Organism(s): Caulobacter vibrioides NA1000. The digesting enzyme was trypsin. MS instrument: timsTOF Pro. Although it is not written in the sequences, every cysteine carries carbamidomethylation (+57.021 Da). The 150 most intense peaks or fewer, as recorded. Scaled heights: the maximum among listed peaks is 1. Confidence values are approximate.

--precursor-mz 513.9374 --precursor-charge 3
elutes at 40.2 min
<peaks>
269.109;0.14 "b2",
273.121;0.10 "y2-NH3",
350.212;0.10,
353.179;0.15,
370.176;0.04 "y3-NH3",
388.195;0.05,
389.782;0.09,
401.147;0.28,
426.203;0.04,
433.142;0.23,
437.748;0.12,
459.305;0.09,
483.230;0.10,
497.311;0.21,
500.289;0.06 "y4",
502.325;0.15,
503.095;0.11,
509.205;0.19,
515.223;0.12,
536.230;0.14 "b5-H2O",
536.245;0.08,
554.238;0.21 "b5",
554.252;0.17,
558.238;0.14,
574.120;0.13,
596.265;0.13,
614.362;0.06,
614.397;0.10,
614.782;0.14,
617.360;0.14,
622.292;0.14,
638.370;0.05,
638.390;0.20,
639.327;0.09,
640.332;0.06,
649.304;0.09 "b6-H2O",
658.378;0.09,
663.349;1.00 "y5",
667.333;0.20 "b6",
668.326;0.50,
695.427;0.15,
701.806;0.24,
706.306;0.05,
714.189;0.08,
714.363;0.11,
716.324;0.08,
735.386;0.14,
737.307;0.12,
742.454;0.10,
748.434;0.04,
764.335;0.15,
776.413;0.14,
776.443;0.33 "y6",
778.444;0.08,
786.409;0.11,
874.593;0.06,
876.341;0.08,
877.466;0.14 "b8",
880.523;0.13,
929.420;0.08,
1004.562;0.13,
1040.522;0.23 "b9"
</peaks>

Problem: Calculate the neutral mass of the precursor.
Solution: Take the m/z, subtract 1.00728, multiply what remains by 3, and you get 1538.790 Da.

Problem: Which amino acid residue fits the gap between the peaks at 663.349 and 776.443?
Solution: Peak-to-peak difference 113.094; matches leucine or isoleucine (L/I), residue mass 113.084.

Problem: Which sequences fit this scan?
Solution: HMGVELPIYIPDR [near certain]

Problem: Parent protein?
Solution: Single-stranded-DNA-specific exonuclease RecJ (recJ, A0A0H3C6L4), residues 124 to 136.

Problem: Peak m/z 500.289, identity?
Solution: The peak at m/z 500.289 is the ion y4, which here means the last 4 residues (IPDR), charge 1+.